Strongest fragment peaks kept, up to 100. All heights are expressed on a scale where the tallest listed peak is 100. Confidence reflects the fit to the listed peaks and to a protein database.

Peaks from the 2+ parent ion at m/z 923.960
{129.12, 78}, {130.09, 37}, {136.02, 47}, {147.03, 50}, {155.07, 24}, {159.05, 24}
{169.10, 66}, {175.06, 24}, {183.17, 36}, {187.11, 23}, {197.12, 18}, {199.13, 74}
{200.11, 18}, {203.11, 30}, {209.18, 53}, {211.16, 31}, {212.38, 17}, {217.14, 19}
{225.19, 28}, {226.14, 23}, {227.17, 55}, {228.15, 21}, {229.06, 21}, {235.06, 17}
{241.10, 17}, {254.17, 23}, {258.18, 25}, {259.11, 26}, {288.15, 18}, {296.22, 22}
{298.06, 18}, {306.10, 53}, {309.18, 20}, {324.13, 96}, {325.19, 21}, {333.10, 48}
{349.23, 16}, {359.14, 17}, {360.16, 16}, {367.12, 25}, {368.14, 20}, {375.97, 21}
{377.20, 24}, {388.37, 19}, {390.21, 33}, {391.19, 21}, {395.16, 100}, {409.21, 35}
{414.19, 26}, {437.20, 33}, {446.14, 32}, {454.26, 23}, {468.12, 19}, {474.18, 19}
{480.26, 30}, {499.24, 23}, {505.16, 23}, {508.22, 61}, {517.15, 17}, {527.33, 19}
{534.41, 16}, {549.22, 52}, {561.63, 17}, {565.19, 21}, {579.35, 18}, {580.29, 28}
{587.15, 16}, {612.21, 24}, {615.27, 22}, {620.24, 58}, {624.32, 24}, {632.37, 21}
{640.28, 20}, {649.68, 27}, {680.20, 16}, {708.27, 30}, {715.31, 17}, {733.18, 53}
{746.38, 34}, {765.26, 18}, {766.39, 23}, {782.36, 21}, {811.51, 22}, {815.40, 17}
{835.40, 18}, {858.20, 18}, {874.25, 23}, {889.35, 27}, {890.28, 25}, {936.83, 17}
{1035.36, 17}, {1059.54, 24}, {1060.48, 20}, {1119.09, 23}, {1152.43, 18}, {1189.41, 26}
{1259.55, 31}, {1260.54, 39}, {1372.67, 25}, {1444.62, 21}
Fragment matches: 147.03 -> y1, 333.10 -> y3, 446.14 -> y4, 549.22 -> y5, 620.24 -> y6, 733.18 -> y7, 889.35 -> y9, 1059.54 -> y11, 1259.55 -> y13, 1372.67 -> y14, 508.22 -> b10^2+, 129.12 -> y1-18, 715.31 -> y7-18, 815.40 -> y8-17, 169.10 -> b2-98, 306.10 -> b3-98, 377.20 -> b4-98, 375.97 -> a3, 1060.48 -> y11 isotope
Proposed peptide: VS[+79.9663]HALAEGLGVIACIGEK [0.99]
Mods: phosphorylation on S2; Intensity explained: 26%; Species: Mus musculus; Order not shown by the fragments: V1-A4, A6-E7, G8-L9, G16-E17

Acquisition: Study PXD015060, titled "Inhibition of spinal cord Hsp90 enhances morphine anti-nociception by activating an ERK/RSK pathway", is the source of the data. Sampled organism(s): Mus musculus. Recorded for this sample: material: spinal cord lysate; extract: SDS-PAGE gel slice, in-gel trypsin digest. Acquisition was done on Orbitrap Fusion Lumos. The fragment scans are low resolution (about ±0.5 m/z).